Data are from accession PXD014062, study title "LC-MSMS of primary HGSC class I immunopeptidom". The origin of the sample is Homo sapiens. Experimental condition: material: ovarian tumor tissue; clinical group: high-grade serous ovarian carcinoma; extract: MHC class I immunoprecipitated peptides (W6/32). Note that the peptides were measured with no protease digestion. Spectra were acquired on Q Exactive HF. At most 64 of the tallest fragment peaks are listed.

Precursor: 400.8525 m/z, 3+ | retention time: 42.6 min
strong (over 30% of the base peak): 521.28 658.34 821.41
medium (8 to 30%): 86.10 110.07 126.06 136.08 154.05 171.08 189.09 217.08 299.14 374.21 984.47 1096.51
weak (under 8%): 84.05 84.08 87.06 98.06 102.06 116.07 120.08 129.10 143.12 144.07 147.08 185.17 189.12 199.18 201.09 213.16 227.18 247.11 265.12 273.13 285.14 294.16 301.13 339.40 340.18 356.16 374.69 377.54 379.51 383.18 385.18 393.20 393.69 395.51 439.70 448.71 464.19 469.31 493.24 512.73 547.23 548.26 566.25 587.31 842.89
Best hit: SEYYHFRQA
Chance of being right: 0.99
Modifications: none
Mass error: -0.3 ppm
Bond coverage: 5 of 8
From protein: Inactive tyrosine-protein kinase 7 (PTK7, Q13308)
Protein's organism: Homo sapiens
Neutral mass: 1199.536 Da
Residues whose order the peaks leave open: S1-E2, R7-A9
Ions assigned:
658.34 → y5
521.28 → y4
821.41 → y6
136.08 → imm Y
189.09 → a2
984.47 → y7
110.07 → imm H
374.21 → y3
217.08 → b2
102.06 → imm E
301.13 → YH internal
84.05 → imm E-H2O
201.09 → y2-NH3
464.19 → YYH internal
120.08 → imm F
548.26 → y8-H2O^2
273.13 → YH-CO internal
285.14 → HF internal